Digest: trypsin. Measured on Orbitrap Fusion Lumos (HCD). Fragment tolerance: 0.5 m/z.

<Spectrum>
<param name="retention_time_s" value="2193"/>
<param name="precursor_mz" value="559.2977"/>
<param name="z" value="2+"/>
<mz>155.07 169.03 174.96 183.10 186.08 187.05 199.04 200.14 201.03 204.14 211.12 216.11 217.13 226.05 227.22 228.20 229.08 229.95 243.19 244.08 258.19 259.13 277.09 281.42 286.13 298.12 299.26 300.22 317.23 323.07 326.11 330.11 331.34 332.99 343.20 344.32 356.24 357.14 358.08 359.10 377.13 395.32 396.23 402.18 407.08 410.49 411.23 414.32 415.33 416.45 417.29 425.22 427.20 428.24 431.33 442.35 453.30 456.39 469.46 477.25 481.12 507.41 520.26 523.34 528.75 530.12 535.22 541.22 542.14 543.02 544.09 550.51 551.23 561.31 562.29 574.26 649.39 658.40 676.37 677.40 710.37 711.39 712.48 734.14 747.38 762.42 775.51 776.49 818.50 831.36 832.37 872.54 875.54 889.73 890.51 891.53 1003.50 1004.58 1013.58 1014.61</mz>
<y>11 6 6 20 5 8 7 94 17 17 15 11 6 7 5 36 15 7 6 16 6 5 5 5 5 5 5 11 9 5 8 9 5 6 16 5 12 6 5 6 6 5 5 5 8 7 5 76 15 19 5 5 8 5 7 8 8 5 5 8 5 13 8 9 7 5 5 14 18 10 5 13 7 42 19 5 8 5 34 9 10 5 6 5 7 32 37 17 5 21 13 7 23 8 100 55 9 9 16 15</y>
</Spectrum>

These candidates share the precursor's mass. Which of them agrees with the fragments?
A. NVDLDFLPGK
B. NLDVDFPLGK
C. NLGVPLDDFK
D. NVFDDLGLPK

B, i.e. NLDVDFPLGK. The matched b and y ions number 8 for A, 12 for B, 6 for C and 4 for D.

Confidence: 0.99
Ions assigned:
y8	890.51
a2	200.14
y4	414.32
y8 isotope	891.53
y5	561.31
y7	775.51
b2	228.20
y6	676.37
y5 isotope	562.29
y7 isotope	776.49
y2	204.14
b3	343.20
y4 isotope	415.33
b2-NH3	211.12
precursor-H2O(2+)	550.51
y3-NH3	300.22
y6 isotope	677.40
y3	317.23
y9	1003.50
b3-NH3	326.11
b4	442.35
y8-H2O	872.54
b4-NH3	425.22
y3-H2O	299.26
y6-H2O	658.40